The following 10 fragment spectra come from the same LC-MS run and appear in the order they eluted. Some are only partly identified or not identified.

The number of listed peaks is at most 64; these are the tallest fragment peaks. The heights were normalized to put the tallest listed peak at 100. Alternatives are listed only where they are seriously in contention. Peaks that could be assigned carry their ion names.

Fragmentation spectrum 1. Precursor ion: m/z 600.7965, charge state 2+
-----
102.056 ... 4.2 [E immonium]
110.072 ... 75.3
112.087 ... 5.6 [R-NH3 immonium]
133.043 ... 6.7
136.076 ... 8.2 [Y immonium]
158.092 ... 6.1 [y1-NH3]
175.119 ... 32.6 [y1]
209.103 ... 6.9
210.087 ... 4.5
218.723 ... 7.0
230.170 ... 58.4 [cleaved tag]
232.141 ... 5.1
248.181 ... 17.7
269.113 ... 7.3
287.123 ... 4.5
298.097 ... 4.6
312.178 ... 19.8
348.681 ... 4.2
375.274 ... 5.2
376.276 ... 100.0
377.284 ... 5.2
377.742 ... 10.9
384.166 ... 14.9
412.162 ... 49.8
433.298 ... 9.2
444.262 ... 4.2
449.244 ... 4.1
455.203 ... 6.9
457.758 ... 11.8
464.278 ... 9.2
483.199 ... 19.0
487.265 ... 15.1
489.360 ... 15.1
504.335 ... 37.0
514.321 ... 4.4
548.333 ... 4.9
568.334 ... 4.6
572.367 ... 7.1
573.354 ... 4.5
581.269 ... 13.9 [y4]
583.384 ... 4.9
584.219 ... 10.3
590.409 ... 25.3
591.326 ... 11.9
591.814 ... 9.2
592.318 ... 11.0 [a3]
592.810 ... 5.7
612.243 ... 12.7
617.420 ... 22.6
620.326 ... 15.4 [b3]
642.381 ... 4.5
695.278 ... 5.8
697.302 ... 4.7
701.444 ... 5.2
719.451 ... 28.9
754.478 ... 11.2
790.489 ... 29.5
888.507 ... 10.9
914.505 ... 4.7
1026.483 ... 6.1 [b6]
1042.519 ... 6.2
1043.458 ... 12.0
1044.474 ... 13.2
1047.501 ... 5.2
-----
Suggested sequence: (+229.16)-FQDYNER (75%)

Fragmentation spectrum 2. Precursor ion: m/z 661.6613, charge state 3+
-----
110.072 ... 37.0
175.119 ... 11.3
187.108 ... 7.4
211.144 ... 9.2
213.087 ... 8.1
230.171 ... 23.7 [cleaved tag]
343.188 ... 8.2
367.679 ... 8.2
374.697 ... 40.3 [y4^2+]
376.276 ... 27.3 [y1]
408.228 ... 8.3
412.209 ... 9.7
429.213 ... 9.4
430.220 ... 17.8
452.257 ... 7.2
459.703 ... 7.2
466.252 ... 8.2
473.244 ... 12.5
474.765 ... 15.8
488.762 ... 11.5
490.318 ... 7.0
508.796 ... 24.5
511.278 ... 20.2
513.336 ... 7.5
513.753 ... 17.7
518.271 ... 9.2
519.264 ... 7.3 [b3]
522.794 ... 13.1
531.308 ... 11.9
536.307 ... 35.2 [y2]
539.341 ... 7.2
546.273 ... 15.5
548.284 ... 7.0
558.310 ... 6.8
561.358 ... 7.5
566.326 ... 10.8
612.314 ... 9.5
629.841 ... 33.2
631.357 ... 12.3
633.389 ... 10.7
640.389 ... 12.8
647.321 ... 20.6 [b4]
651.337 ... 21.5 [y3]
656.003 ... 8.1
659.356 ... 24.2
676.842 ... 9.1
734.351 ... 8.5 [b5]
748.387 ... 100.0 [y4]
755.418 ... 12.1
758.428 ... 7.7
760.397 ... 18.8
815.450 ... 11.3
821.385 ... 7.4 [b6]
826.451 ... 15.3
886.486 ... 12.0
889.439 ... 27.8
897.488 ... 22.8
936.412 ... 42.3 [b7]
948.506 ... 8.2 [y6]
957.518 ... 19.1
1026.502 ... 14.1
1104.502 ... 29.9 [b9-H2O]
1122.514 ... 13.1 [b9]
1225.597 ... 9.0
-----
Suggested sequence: (+229.16)-DSSQSSDVSLPDC(+57.02)K(+229.16) (99%)
Modifications: a TMT 6/10/11-plex tag on the N-terminus, carbamidomethylation on C13 and a TMT 6/10/11-plex tag on K14
Calculated mass: 1981.9668 Da
Error: -2.4 ppm
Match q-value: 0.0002

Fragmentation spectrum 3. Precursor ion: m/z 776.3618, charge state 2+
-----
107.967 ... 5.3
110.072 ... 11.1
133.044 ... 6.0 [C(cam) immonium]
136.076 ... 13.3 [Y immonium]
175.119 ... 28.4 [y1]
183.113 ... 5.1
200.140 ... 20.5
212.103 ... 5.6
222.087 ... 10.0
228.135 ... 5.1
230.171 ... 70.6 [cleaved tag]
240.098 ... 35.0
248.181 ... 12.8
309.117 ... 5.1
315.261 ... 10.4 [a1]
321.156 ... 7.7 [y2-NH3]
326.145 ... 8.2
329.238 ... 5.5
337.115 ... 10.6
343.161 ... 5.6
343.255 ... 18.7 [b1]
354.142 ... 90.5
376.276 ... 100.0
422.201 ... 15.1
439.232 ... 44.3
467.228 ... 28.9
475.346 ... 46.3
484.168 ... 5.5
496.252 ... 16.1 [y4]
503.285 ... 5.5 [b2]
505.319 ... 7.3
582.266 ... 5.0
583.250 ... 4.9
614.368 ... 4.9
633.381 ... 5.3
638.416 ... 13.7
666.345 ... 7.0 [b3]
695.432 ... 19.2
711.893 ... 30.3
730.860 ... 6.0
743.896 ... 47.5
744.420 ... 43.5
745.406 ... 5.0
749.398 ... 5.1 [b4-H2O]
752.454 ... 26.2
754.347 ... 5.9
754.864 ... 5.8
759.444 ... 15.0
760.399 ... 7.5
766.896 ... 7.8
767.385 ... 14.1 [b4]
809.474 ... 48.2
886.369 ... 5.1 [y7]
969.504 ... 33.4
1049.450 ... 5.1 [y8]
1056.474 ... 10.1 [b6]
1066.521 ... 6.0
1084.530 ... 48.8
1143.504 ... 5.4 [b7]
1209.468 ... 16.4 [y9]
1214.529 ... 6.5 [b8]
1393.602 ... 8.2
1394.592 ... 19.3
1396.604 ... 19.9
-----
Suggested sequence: (+229.16)-LC(+57.02)YTC(+57.02)ESAYR (90%)
Modifications: a TMT 6/10/11-plex tag on the N-terminus, carbamidomethylation on C2 and carbamidomethylation on C5
Calculated mass: 1550.7060 Da
Error: +1.9 ppm
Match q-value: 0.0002
Organism: Rattus norvegicus

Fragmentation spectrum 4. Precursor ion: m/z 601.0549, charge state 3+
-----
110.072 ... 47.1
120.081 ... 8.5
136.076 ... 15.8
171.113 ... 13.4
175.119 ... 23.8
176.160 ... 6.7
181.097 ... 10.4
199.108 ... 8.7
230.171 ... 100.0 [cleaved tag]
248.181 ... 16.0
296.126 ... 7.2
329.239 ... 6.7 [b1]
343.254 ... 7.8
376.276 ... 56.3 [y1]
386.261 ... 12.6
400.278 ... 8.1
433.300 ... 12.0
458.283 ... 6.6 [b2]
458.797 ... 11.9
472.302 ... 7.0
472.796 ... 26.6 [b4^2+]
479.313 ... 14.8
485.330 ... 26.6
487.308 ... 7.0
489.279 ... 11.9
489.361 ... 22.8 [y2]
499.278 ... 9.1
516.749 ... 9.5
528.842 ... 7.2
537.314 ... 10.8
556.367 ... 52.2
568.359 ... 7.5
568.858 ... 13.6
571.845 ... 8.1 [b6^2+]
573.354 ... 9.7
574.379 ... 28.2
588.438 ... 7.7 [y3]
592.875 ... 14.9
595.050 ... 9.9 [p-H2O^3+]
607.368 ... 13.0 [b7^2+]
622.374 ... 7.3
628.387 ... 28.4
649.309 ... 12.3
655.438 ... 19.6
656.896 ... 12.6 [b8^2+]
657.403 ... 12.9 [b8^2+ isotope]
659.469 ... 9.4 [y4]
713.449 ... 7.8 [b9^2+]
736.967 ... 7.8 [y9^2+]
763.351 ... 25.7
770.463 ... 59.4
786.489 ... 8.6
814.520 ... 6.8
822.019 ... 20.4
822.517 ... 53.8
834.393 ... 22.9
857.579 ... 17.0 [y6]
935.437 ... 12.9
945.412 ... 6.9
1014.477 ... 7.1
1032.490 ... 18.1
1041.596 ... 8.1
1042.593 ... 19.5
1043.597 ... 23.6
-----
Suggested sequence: (+229.16)-VEK(+229.16)EPTAVLK(+229.16) (99%)
Modifications: a TMT 6/10/11-plex tag on the N-terminus, a TMT 6/10/11-plex tag on K3 and a TMT 6/10/11-plex tag on K10
Calculated mass: 1800.1329 Da
Error: +5.5 ppm
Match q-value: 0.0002
Organism: Rattus norvegicus

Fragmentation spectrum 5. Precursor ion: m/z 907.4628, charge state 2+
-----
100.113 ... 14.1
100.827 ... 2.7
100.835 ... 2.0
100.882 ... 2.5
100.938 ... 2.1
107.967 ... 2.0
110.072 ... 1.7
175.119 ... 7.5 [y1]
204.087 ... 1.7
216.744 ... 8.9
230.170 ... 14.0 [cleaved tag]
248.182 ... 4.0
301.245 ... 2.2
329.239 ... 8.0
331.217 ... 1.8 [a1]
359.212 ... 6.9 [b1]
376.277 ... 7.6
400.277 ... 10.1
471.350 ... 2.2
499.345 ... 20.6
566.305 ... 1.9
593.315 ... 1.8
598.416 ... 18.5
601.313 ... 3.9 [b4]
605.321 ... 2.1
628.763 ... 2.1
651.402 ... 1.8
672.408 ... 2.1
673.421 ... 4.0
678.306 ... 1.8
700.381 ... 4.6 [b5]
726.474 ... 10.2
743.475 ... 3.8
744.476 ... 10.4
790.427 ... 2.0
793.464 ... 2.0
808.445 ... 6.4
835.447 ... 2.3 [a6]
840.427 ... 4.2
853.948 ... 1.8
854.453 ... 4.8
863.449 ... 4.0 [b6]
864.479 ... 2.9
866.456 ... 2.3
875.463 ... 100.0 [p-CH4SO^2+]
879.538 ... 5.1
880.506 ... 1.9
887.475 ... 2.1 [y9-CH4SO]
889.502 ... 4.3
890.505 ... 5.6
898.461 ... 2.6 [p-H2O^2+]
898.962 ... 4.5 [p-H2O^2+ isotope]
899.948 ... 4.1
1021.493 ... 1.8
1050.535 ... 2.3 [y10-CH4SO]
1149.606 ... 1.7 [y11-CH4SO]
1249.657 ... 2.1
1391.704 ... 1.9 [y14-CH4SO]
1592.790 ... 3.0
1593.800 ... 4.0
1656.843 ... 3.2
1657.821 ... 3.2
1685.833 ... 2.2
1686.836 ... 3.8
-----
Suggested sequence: (+229.16)-EGGQVYGTM(+15.99)GGMLIR (45%); (+229.16)-EGGQVYGTMGGM(+15.99)LIR (40%)
Positional isomers that this scan does not fully resolve.
Organism: Rattus norvegicus

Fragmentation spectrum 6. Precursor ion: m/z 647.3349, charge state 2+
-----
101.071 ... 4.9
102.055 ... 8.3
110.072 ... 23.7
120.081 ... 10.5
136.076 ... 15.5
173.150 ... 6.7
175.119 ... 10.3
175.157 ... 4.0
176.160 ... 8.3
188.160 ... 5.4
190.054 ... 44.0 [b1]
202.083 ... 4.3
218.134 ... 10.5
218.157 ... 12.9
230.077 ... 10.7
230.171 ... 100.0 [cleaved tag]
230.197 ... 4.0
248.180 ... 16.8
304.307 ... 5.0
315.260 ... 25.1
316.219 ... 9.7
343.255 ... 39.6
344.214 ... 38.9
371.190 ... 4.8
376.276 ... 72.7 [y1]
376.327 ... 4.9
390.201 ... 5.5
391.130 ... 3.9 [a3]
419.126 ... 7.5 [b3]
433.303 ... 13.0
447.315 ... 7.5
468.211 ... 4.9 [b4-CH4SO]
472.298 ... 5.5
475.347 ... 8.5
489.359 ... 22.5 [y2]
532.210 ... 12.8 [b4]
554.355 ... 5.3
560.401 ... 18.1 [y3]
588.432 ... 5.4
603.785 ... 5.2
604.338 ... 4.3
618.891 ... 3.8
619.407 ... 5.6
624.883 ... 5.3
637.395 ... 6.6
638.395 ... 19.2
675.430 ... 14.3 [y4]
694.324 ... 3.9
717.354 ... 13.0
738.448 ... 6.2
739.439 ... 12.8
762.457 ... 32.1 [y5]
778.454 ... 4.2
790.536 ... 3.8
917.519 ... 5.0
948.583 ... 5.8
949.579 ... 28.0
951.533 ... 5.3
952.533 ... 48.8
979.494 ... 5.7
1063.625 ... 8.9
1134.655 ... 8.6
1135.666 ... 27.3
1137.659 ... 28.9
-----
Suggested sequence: (+42.01)-M(+15.99)DNLSDALK(+229.16) (99%)
Modifications: acetylation on the N-terminus, oxidation on M1 and a TMT 6/10/11-plex tag on K9
Calculated mass: 1292.6485 Da
Error: +5.2 ppm
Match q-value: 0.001
Organism: Rattus norvegicus

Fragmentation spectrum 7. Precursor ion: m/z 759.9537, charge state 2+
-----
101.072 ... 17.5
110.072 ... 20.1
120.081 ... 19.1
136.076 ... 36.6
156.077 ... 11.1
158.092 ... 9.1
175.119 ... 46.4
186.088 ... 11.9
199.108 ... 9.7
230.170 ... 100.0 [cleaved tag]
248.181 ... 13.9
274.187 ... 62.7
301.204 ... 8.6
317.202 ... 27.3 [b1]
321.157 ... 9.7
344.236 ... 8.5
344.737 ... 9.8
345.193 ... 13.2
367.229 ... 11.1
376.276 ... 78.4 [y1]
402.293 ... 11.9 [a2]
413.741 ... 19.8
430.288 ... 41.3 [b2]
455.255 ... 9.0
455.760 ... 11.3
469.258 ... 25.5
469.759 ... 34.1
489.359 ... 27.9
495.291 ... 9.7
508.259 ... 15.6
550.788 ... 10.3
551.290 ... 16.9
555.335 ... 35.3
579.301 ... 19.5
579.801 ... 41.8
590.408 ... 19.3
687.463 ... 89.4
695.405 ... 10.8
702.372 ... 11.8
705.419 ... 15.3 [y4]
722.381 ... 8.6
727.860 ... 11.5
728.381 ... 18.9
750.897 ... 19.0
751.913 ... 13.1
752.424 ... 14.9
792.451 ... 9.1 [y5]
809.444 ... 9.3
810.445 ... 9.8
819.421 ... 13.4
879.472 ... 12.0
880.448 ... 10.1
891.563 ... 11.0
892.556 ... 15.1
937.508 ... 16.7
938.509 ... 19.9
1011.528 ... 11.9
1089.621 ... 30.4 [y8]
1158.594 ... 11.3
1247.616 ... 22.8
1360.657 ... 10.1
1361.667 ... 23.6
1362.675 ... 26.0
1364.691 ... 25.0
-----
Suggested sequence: (+229.16)-SLPLSSPTMK(+229.16) (99%)
Modifications: a TMT 6/10/11-plex tag on the N-terminus and a TMT 6/10/11-plex tag on K10
Calculated mass: 1517.8893 Da
Error: +2.3 ppm
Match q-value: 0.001
Likely interfering peptide: (+229.16)-HQSLGGQYGVQGFPTIK(+229.16), 3+, precursor 759.10. Ions: y2 at 489.359, b2 at 495.291, y3 at 590.408, y4 at 687.463, b4 at 695.405, b5 at 752.424, b6 at 809.444, b7 at 937.508

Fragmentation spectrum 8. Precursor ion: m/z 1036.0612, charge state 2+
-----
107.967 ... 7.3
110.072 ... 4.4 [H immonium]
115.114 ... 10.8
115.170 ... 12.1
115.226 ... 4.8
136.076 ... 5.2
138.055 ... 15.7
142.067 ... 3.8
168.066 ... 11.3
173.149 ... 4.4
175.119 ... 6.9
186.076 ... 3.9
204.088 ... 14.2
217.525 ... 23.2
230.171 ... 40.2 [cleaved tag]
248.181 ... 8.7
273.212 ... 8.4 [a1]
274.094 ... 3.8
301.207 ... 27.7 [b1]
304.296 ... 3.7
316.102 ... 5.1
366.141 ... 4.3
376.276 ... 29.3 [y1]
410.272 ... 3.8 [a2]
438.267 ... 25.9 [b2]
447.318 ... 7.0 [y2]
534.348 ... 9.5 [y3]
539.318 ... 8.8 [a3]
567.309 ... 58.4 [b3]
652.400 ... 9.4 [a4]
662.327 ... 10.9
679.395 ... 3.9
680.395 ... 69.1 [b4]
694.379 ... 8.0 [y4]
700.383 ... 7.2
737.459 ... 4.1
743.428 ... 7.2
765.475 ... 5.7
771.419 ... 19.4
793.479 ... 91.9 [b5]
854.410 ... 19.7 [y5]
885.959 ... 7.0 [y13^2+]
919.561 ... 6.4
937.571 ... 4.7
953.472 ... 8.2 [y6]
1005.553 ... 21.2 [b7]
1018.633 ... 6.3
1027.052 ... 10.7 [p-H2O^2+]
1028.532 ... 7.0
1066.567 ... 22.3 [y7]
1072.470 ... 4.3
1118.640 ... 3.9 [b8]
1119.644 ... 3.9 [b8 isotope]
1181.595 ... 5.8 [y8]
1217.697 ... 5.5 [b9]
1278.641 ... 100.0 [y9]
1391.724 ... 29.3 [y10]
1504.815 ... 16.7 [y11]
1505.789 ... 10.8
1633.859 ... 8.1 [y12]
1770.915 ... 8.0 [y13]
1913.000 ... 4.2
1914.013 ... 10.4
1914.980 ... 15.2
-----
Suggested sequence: (+229.16)-AHEILPDLVC(+57.02)C(+57.02)SAK(+229.16) (99%)
Modifications: a TMT 6/10/11-plex tag on the N-terminus, carbamidomethylation on C10, carbamidomethylation on C11 and a TMT 6/10/11-plex tag on K14
Calculated mass: 2070.1008 Da
Error: +3.4 ppm
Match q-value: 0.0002
Organism: Rattus norvegicus

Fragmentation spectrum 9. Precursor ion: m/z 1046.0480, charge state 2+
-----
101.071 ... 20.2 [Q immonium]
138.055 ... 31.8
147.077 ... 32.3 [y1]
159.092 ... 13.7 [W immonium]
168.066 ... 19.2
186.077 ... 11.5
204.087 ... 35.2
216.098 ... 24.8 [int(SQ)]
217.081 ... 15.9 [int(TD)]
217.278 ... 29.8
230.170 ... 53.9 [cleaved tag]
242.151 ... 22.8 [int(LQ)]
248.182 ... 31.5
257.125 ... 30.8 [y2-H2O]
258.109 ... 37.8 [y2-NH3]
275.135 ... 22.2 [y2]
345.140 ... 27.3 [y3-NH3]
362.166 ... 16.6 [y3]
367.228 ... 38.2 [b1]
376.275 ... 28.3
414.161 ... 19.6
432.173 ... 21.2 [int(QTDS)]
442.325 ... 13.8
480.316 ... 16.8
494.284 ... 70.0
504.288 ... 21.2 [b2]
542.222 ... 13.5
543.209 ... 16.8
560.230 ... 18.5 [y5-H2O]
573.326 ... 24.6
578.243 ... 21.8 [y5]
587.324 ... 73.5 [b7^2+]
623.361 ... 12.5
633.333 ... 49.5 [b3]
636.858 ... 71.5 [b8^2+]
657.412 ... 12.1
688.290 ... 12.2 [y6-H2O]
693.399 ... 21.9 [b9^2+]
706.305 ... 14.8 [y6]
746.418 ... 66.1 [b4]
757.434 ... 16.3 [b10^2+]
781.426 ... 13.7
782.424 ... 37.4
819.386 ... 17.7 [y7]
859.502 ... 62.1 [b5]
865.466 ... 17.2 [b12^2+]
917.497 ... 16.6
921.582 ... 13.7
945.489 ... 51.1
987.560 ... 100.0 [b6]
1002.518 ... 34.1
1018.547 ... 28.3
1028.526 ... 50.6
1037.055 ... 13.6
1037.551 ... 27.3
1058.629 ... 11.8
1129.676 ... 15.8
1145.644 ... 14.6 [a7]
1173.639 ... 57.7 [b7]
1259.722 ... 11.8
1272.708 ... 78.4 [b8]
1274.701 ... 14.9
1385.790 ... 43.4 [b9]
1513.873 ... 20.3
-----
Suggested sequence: (+229.16)-HHEILQWVLQTDSQQ (99%)
Modifications: a TMT 6/10/11-plex tag on the N-terminus
Calculated mass: 2090.0748 Da
Error: +3.2 ppm
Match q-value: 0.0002
Organism: Rattus norvegicus

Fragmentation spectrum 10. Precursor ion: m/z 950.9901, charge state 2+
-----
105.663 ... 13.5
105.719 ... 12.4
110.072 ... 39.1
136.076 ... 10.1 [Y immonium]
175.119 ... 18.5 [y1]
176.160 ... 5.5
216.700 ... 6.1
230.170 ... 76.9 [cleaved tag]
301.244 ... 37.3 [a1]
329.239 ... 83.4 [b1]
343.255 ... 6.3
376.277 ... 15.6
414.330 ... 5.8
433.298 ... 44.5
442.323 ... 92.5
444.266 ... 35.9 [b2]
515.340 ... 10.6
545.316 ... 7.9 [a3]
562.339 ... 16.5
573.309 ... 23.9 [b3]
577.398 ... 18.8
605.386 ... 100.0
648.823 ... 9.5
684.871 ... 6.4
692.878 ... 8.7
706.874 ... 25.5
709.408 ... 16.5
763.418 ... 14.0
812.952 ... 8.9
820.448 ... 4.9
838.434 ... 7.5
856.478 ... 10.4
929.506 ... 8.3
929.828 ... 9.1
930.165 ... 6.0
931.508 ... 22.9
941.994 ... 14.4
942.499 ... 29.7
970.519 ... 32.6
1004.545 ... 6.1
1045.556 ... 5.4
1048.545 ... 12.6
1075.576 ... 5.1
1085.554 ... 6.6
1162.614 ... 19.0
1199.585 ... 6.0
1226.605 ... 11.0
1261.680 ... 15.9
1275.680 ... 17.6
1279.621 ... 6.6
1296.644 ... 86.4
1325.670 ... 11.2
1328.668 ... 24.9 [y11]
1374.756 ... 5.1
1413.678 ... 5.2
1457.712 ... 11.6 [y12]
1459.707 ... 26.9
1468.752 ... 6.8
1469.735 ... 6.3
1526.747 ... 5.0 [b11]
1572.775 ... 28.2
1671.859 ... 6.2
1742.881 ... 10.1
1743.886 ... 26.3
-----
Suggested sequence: (+229.16)-VDEPFSC(+57.02)SYVLSIR (90%)
Modifications: a TMT 6/10/11-plex tag on the N-terminus and carbamidomethylation on C7
Calculated mass: 1899.9603 Da
Error: +2.8 ppm
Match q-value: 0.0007
Organism: Rattus norvegicus
Likely interfering peptide: (+229.16)-LATPTYGDLNHLVSATM(+15.99)SGVTTSLR, 3+, precursor 950.84. Ions: b3 at 515.340, y8 at 820.448, y12 at 1226.605, b10 at 1275.680, y13 at 1325.670

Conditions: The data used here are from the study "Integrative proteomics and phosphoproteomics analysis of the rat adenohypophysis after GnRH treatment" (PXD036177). Sample organism: Rattus norvegicus. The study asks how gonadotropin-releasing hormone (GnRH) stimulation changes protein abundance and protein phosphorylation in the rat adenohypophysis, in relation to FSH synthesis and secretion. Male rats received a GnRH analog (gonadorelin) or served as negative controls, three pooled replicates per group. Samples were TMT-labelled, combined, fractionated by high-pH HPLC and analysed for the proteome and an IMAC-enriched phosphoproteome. Protease used: trypsin. Instrument: Q Exactive HF (fragmentation by HCD).